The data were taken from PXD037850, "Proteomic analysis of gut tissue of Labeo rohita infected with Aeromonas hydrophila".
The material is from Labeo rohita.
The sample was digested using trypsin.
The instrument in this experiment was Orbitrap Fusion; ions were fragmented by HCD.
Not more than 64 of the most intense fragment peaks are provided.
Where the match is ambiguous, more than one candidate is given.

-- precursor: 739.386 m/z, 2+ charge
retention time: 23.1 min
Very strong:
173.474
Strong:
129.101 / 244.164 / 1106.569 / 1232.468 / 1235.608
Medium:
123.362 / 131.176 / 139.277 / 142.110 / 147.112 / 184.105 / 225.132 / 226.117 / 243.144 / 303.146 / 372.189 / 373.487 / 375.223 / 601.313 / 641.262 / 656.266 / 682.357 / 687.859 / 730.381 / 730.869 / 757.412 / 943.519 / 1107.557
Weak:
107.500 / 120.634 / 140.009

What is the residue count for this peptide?
A total of 12 residues.

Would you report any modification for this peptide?
No modifications to list.

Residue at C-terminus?
K, lysine.

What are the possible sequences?
NKEYSVRPEVEK
Match probability: 99%

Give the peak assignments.
147.112 y1
375.223 y3
601.313 y5
757.412 y6
943.519 y8
1106.569 y9
1235.608 y10
682.357 y11++
243.144 b2
372.189 b3
129.101 y1-H2O
225.132 b2-H2O
226.117 b2-NH3
730.381 precursor-H2O++
730.869 precursor-NH3++

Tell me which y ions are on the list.
y1, y3, y5, y6, y8, y9, y10 and y11.

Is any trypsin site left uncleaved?
1 altogether: after K2.

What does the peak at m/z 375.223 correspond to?
At m/z 375.223 the ion is y3, which denotes the last 3 residues (VEK), charge 1+.

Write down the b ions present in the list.
b2 and b3.